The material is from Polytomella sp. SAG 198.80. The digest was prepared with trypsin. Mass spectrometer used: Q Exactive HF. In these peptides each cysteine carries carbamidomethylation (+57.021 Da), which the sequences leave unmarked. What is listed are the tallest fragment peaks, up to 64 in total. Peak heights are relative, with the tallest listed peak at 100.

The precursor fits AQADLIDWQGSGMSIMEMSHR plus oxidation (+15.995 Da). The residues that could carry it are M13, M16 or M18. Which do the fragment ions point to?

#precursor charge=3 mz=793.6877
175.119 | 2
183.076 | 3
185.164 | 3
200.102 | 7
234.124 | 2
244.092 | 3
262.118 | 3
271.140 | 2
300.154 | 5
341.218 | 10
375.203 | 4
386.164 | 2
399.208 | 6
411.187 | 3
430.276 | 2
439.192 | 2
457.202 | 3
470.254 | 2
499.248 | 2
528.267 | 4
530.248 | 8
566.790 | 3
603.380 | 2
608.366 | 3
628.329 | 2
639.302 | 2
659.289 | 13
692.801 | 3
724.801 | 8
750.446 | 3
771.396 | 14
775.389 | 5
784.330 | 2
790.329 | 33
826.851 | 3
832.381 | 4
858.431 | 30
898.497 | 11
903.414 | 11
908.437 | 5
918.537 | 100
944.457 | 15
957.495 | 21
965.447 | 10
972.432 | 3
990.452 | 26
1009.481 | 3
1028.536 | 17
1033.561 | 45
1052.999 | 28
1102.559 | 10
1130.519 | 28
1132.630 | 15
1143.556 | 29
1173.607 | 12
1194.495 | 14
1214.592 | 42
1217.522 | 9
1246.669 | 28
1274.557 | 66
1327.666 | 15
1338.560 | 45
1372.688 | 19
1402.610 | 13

The site of modification is M13; the peptide is AQADLIDWQGSGM(+15.99)SIMEMSHR. M13 accounts for y6 at 790.329, y7 at 903.414 and y8 at 990.452, which M16 cannot do. Ion(s) y5 at 659.289, y6 at 790.329 and y8 at 990.452: match for M13, no match for M18.

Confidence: secure
Assignments: 1274.557 [y12-CH4SO]; 1338.560 [y12]; 790.329 [y6]; 990.452 [y8]; 1194.495 [y10]; 659.289 [y5]; 1402.610 [y13-CH4SO]; 903.414 [y7]; 724.801 [y13-H2O++]; 530.248 [y4]; 200.102 [b2]; 399.208 [y3]; 300.154 [internal ADL]; 183.076 [b2-NH3]; 826.851 [y14++]; 972.432 [y8-H2O]; 386.164 [b4]; 499.248 [b5]; 271.140 [b3]; 175.119 [y1]